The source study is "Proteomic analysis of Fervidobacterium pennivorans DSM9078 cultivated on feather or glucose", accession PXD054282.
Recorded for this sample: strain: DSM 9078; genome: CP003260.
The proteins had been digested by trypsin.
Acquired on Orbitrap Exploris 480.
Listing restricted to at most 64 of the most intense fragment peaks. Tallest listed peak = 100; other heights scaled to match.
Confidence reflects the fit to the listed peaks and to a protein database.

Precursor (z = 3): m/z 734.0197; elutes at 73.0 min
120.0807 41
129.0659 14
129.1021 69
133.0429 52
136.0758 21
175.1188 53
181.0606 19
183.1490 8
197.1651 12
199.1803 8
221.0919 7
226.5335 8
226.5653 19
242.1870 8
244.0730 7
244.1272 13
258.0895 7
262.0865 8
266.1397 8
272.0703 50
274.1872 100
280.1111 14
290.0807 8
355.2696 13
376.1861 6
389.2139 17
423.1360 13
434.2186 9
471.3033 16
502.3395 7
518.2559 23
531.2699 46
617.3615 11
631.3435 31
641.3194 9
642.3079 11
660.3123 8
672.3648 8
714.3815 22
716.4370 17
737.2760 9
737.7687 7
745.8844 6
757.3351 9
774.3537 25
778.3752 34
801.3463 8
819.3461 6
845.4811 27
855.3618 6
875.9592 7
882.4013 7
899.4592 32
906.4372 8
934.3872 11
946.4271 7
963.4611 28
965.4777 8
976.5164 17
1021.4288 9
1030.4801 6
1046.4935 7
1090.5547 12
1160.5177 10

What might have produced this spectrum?
KLIFDVEMNM[Oxidation]GQM[Oxidation]LEDVR, high, 99%

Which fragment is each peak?
120.08 [Imm-F] | 175.12 [y1] | 242.19 [b2] | 262.09 [NM[Oxidation] internal] | 274.19 [y2] | 355.27 [b3] | 376.19 [IFD internal] | 389.21 [y3] | 502.34 [b4] | 518.26 [y4] | 617.36 [b5] | 631.34 [y5] | 714.38 [y6-CH4SO] | 716.44 [b6] | 778.38 [y6] | 845.48 [b7] | 899.46 [y8-CH4SO] | 906.44 [y7] | 946.43 [y8-NH3] | 963.46 [y8] | 976.52 [b8] | 1046.49 [y9-CH4SO] | 1090.55 [b9]